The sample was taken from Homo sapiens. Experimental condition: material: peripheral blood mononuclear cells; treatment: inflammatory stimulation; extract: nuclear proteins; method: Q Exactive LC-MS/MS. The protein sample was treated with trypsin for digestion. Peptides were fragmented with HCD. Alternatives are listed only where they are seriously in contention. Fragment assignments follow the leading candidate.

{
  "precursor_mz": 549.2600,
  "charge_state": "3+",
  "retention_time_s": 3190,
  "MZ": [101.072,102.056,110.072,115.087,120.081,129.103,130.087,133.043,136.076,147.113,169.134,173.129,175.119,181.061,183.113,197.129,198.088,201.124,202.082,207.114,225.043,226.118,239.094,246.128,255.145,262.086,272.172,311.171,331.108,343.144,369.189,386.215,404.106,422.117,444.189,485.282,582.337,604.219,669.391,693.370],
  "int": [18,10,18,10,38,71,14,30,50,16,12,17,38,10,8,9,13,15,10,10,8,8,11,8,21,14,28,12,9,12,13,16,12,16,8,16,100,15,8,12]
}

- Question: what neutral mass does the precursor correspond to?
  First m/z − 1.00728, then × 3: 1644.758 Da.

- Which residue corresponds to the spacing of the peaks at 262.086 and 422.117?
  The match is cysteine (C) with carbamidomethylation: gap 160.031, residue mass 160.031.

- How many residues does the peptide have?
  It contains 14 residues.

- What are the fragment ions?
  175.119 y1
272.172 y2
386.215 y3
485.282 y4
582.337 y5
262.086 b2
422.117 b3
255.145 y2-NH3
369.189 y3-NH3
693.370 y6-NH3
404.106 b3-H2O
604.219 b5-H2O
133.043 a1
169.134 int PV-CO
173.129 int IS-CO
183.113 int IS-H2O
197.129 int PV
201.124 int IS
202.082 int SN
226.118 int QP
311.171 int PVN
101.072 imm(Q)

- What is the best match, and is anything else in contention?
  C(+57.02)TC(+57.02)ISISNQPVNPR [highly likely]

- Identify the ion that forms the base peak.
  The ion y5 gives the peak at m/z 582.337; it corresponds to the last 5 residues (PVNPR), charge 1+.

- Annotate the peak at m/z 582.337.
  The peak at m/z 582.337 is y5: the last 5 residues (PVNPR), charge 1+.

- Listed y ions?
  y1, y2, y3, y4 and y5.

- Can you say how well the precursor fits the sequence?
  By calculation the m/z is 549.2643, which means an error of -7.9 ppm.